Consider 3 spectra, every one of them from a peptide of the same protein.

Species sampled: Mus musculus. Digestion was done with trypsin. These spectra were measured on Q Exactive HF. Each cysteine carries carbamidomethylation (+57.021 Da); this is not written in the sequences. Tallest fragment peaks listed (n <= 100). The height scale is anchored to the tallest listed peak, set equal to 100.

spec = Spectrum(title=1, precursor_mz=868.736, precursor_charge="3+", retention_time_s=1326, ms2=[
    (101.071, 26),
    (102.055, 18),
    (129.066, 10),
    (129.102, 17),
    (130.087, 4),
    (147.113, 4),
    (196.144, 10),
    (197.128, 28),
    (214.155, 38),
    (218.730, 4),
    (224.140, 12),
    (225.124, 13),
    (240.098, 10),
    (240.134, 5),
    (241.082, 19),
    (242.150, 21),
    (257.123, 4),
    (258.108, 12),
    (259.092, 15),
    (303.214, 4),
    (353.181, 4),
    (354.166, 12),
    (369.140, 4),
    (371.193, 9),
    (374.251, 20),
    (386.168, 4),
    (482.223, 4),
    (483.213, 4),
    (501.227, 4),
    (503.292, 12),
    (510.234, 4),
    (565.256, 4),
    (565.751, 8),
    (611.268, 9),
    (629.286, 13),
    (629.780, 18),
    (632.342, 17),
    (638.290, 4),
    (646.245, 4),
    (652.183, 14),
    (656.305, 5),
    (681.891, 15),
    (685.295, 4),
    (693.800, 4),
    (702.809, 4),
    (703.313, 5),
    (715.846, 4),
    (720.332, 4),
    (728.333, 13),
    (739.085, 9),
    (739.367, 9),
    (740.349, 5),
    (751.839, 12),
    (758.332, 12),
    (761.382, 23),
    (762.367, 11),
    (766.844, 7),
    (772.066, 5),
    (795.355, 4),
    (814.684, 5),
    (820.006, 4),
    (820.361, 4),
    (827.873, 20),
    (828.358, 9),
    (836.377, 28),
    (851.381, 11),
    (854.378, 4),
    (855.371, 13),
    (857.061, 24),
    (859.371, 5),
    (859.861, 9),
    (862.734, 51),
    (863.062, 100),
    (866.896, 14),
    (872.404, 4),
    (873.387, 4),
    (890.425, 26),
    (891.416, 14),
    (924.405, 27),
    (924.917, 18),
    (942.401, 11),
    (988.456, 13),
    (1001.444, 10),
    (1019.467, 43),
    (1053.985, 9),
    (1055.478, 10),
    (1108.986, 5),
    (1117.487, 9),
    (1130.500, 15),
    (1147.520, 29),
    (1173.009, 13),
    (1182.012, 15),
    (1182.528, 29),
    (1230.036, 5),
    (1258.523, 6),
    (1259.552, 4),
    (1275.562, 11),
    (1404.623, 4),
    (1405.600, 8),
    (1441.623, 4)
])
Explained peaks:
  147.113 y1
  303.214 y2
  374.251 y3
  503.292 y4
  632.342 y5
  761.382 y6
  890.425 y7
  1019.467 y8
  510.234 y8^2+
  1147.520 y9
  1275.562 y10
  638.290 y10^2+
  1404.623 y11
  702.809 y11^2+
  766.844 y12^2+
  866.896 y14^2+
  924.405 y15^2+
  988.456 y16^2+
  1117.487 y18^2+
  1182.012 y19^2+
  242.150 b2
  371.193 b3
  629.286 b5
  872.404 b7
  129.102 y1-18
  130.087 y1-17
  873.387 y7-17
  1001.444 y8-18
  501.227 y8-18^2+
  1130.500 y9-17
  565.256 y9-18^2+
  565.751 y9-17^2+
  629.780 y10-17^2+
  693.800 y11-18^2+
  758.332 y12-17^2+
  1108.986 y18-17^2+
  1173.009 y19-18^2+
  1230.036 y20-17^2+
  224.140 b2-18
  225.124 b2-17
  353.181 b3-18
  354.166 b3-17
  482.223 b4-18
  483.213 b4-17
  611.268 b5-18
  739.367 b6-18
  740.349 b6-17
  854.378 b7-18
  855.371 b7-17
  942.401 b8-17
  1055.478 b9-17
  656.305 b11-18^2+
  720.332 b12-18^2+
  101.071 a1
  214.155 a2
  862.734 precursor-18^3+
  863.062 precursor-17^3+
  240.098 int(QE-18)
  241.082 int(EE-18)
  257.123 int(QQ)
  258.108 int(QE)
  259.092 int(EE)
  386.168 int(QEQ)
  102.055 immonium E
  703.313 y11^2+ M+1
ID: QLEEEKN[Deamidated]SLQEQQEEEEEARK
ID confidence: confident, 99%

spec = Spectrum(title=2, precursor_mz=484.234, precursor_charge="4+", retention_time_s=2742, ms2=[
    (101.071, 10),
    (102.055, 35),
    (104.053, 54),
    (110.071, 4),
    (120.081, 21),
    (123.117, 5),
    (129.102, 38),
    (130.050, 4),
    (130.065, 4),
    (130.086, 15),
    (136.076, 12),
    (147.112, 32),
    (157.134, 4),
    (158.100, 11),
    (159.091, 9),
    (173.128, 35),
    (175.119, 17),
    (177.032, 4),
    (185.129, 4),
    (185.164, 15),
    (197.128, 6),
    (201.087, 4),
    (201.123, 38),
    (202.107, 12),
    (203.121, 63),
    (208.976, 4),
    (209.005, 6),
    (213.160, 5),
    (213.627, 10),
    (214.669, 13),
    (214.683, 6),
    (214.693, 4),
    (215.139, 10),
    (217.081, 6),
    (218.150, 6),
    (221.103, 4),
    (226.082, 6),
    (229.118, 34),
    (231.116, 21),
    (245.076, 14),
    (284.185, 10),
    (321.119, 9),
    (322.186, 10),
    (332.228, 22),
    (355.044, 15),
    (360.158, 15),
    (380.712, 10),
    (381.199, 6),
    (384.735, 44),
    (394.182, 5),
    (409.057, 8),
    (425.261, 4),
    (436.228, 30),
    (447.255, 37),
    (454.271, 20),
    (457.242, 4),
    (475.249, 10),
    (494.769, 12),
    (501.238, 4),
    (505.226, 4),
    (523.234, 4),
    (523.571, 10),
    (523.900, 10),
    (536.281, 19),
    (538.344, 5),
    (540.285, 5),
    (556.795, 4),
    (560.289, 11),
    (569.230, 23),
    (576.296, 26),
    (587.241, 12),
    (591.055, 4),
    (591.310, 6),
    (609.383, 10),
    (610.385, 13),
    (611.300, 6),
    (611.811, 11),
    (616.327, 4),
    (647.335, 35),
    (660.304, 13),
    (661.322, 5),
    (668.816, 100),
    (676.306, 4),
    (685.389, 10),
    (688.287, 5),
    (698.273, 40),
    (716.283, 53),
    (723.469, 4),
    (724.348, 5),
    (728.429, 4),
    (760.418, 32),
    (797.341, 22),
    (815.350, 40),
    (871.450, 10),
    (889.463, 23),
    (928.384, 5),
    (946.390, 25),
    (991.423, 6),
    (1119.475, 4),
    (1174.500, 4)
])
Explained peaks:
  147.112 y1
  332.228 y3
  447.255 y4
  576.296 y5
  647.335 y6
  760.418 y7
  380.712 y7^2+
  889.463 y8
  494.769 y9^2+
  560.289 y10^2+
  587.241 b5
  716.283 b6
  815.350 b7
  946.390 b8
  523.234 b9^2+
  1174.500 b10
  129.102 y1-18
  130.086 y1-17
  871.450 y8-18
  436.228 y8-18^2+
  569.230 b5-18
  698.273 b6-18
  797.341 b7-18
  928.384 b8-18
  102.055 a1
  688.287 a6
  157.134 int(LA-28)
  185.129 int(LA)
  201.087 int(AE)
  201.123 int(EV-28)
  203.121 int(VM-28)
  217.081 int(DE-28)
  229.118 int(EV)
  231.116 int(VM)
  245.076 int(DE)
  360.158 int(EVM)
  104.053 immonium M
ID: EERGDEVMVELAEN[Deamidated]GKK
ID confidence: confident, 99%

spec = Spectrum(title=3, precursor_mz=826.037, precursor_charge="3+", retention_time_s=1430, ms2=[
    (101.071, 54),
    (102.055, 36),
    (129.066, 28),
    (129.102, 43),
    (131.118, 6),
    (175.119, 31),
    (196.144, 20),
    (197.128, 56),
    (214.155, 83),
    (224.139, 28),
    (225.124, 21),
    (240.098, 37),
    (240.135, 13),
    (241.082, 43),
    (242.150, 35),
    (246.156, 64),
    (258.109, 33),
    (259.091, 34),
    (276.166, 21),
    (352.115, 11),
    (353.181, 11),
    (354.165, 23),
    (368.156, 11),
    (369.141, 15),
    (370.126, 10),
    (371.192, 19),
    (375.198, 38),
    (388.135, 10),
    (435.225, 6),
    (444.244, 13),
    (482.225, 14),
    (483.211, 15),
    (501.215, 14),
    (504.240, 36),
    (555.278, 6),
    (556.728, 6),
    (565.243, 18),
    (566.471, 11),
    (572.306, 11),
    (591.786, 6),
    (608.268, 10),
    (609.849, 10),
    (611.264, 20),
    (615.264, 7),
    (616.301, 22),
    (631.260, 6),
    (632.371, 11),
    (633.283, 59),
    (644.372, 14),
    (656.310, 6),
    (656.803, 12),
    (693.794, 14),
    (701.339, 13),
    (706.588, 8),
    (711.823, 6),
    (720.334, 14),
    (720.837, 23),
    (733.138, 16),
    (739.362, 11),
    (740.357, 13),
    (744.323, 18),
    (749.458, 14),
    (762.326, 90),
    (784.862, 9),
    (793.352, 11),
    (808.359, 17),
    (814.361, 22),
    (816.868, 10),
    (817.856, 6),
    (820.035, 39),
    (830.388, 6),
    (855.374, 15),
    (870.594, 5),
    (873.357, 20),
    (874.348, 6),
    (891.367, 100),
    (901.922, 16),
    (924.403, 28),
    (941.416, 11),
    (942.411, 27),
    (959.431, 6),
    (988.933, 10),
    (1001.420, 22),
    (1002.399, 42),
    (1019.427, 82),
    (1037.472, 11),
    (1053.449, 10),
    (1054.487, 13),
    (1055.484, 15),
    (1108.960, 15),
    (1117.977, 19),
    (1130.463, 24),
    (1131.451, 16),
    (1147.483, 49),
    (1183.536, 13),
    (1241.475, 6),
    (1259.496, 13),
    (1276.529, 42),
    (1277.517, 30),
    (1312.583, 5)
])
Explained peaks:
  175.119 y1
  246.156 y2
  375.198 y3
  504.240 y4
  633.283 y5
  762.326 y6
  891.367 y7
  1019.427 y8
  1147.483 y9
  1276.529 y10
  988.933 y16^2+
  1053.449 y17^2+
  1117.977 y18^2+
  242.150 b2
  371.192 b3
  959.431 b8
  873.357 y7-18
  874.348 y7-17
  1001.420 y8-18
  1002.399 y8-17
  501.215 y8-18^2+
  1130.463 y9-17
  565.243 y9-18^2+
  1259.496 y10-17
  693.794 y11-18^2+
  224.139 b2-18
  225.124 b2-17
  353.181 b3-18
  354.165 b3-17
  482.225 b4-18
  483.211 b4-17
  611.264 b5-18
  739.362 b6-18
  855.374 b7-17
  941.416 b8-18
  942.411 b8-17
  1055.484 b9-17
  1183.536 b10-17
  591.786 b10-18^2+
  1312.583 b11-17
  656.310 b11-18^2+
  656.803 b11-17^2+
  720.334 b12-18^2+
  784.862 b13-17^2+
  101.071 a1
  214.155 a2
  820.035 precursor-18^3+
  240.098 int(QE-18)
  241.082 int(EE-18)
  258.109 int(QE)
  259.091 int(EE)
  370.126 int(EEE-18)
  388.135 int(EEE)
  444.244 int(KN[Deamidated]SL)
  102.055 immonium E
  720.837 b12-18^2+ M+1
ID: QLEEEKN[Deamidated]SLQEQQEEEEEAR
ID confidence: confident, 99%

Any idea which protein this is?
Myosin-10 (Myh10, Q61879).